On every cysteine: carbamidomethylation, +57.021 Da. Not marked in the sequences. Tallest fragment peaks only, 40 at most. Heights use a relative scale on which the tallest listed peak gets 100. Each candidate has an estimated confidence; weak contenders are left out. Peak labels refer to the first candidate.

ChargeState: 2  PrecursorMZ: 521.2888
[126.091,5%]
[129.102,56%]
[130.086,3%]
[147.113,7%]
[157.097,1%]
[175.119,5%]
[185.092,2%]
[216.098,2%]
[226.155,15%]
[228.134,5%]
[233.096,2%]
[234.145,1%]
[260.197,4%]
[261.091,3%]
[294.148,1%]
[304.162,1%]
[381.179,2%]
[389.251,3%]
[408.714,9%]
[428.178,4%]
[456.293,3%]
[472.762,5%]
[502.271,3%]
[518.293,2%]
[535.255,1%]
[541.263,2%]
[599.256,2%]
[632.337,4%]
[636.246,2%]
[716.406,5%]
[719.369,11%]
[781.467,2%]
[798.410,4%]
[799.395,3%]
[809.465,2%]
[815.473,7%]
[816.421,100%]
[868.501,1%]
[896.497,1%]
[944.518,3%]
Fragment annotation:
175.119 y1
389.251 y3
518.293 y4
632.337 y5
719.369 y6
816.421 y7
408.714 y7 2+
944.518 y8
472.762 y8 2+
226.155 b2
798.410 y7-H2O
799.395 y7-NH3
157.097 int. PS-CO
185.092 int. PS
428.178 int. PSNE
541.263 int. PSNEI
Hits:
- PKPSNEITR - 0.99
Modifications: none
Molecular formula: C44H76N14O15
Precursor mass error: +1.5 ppm
Source protein: Cordon-bleu protein-like 1 (COBLL1, Q53SF7)
Protein positions: 715-723
Organism: Homo sapiens
Precursor neutral mass: 1040.563 Da

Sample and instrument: Origin (species): Homo sapiens. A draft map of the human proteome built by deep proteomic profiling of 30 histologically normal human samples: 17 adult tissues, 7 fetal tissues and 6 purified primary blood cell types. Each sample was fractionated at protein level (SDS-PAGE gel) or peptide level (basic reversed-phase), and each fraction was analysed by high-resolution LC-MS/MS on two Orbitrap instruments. Conditions of this sample: clinical group: histologically normal; time: adult; material: pancreas; extract: basic reversed-phase peptide fractionation; method: basic reversed-phase fractionation, LTQ Orbitrap Elite; fraction: 13. The sample was digested using trypsin. Frag. method: HCD.